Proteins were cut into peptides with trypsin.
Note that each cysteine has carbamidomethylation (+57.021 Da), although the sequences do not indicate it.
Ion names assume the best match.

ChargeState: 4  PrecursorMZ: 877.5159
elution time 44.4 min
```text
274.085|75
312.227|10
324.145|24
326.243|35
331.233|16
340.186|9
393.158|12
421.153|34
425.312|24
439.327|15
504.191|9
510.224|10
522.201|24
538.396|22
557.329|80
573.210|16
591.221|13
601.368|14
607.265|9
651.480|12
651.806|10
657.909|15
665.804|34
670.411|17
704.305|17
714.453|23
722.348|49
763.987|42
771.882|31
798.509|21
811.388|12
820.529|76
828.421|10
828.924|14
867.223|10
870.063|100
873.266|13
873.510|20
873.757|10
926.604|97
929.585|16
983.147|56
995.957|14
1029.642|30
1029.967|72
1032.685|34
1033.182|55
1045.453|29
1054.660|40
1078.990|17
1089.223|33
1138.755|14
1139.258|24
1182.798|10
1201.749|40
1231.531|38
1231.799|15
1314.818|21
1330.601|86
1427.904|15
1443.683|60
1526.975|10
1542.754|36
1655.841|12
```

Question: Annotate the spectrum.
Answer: 331.233 y3 +LAK, 557.329 y5 +PE, 670.411 y6 +I, 798.509 y7 +K, 926.604 y8 +K, 1054.660 y10 +GA, 601.368 y11 2+ +F, 1314.818 y12 +L, 657.909 y12 2+, 1427.904 y13 +L, 714.453 y13 2+, 1526.975 y14 +V, 763.987 y14 2+, 820.529 y15 2+ +I, 870.063 y16 2+ +V, 983.147 y18 2+ +LL, 1032.685 y19 2+ +V, 1089.223 y20 2+ +I, 1138.755 y21 2+ +V, 1231.799 y22 2+ +W, 867.223 y23 3+ +H, 1045.453 b9, 1231.531 b10 +W, 1330.601 b11 +V, 665.804 b11 2+, 1443.683 b12 +I, 722.348 b12 2+, 1542.754 b13 +V, 771.882 b13 2+, 1655.841 b14 +L, 828.421 b14 2+, 704.305 b7-H2O, 607.265 b10-H2O 2+, 873.266 p-NH3 4+, 312.227 internal VIV, 324.145 internal WH, 326.243 internal IVL, 340.186 internal IPE, 425.312 internal VIVL, 439.327 internal IVLL, 510.224 internal WHW, 828.924 b14 2+ M+1, 873.510 p-NH3 4+ M+1, 873.757 p-NH3 4+ M+2, 1033.182 y19 2+ M+1, 1139.258 y21 2+ M+1

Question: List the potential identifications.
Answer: [Acetyl]-MGGFTSVWHWVIVLLVIVLLFGAKKIPELAK
Probability: 0.98
Other candidates: nothing close

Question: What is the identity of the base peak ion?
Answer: m/z 870.063 corresponds to y16 2+, i.e. the last 16 residues (VIVLLFGAKKIPELAK), charge 2+.

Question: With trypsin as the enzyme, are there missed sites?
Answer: The missed-cleavage count is 2, with no cut after K24 and K25.

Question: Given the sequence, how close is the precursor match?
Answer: The theoretical m/z is 877.5146, which gives an error of +1.5 ppm.